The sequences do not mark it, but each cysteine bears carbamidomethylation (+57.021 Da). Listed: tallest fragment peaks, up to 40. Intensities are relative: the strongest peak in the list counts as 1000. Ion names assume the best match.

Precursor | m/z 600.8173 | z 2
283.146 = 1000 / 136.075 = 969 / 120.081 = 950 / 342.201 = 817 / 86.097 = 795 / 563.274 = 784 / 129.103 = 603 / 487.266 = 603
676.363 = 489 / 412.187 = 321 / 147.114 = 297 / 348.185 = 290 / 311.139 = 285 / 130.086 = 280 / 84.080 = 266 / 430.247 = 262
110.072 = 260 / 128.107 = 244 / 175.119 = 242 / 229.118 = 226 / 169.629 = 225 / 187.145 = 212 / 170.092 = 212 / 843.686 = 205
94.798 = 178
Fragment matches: 147.114 = y1 +K; 348.185 = y4 +GSG; 563.274 = y7 +GAS; 676.363 = y8 +L; 311.139 = b2 +FY; 412.187 = b3 +T; 129.103 = y1-H2O; 130.086 = y1-NH3; 283.146 = a2; 84.080 = Imm-K-NH3; 86.097 = Imm-L/I; 120.081 = Imm-F; 136.075 = Imm-Y
Call: FYTLLGASGSGK
Reliability: 0.99
Alternatives: n/a
Mods: none; Molecular formula: C55H85N13O17; Calculated monoisotopic mass: 1199.6186 Da; Matched intensity: 67%; Bond coverage: 6 of 11; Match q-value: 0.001; Organism: Streptococcus pneumoniae; Measured neutral mass: 1199.620 Da

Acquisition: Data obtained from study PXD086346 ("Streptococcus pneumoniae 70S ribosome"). The sample is from Streptococcus pneumoniae TIGR4. Sample details: strain: TIGR4; material: purified 70S ribosome; genotype: wild type; extract: in-gel trypsin digest, three gel slices. The enzyme used for digestion was trypsin. The measurements were made on Q Exactive HF.